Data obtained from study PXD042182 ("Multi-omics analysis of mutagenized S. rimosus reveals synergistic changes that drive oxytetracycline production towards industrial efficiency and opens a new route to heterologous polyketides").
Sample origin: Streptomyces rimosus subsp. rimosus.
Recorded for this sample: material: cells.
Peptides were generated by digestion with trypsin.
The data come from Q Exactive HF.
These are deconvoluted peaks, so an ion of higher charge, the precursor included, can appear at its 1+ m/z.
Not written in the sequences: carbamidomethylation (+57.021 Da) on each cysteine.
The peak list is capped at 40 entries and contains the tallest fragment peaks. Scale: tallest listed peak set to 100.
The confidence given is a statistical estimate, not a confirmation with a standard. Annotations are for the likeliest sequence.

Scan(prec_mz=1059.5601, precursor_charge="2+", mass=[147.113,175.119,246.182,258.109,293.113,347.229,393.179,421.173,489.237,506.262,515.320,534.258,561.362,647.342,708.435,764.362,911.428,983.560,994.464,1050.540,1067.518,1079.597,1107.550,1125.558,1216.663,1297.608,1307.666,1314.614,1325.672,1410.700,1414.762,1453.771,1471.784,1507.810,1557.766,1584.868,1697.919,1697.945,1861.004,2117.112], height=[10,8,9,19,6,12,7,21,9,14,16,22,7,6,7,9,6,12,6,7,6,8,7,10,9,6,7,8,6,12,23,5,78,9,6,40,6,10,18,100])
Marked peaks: 147.113 y1, 246.182 y2, 258.109 b3, 293.113 int EY, 347.229 y3, 393.179 a4, 421.173 b4, 506.262 a5, 534.258 b5, 561.362 y5, 647.342 b6, 708.435 y6, 1079.597 y9, 1216.663 y10, 1297.608 b12, 1410.700 b13, 1414.762 y12, 1453.771 y13-H2O, 1471.784 y13, 1557.766 b14, 1584.868 y14, 1697.945 y15, 1861.004 y16
Best hit: GAEYLLGPTHEEIFTLTVK
Conf.: firm
Modified residues: none
Monoisotopic mass: 2117.1045 Da
Precursor error: +0.6 ppm
Backbone bonds with an ion: 13 of 18
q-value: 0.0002
Protein match: Proline--tRNA ligase (proS1, A0ABY3YXE9)
Position in protein: 105-123
Neutral mass: 2117.106 Da
Residues the ladder does not order: G1-E3, P8-T9, T15-L16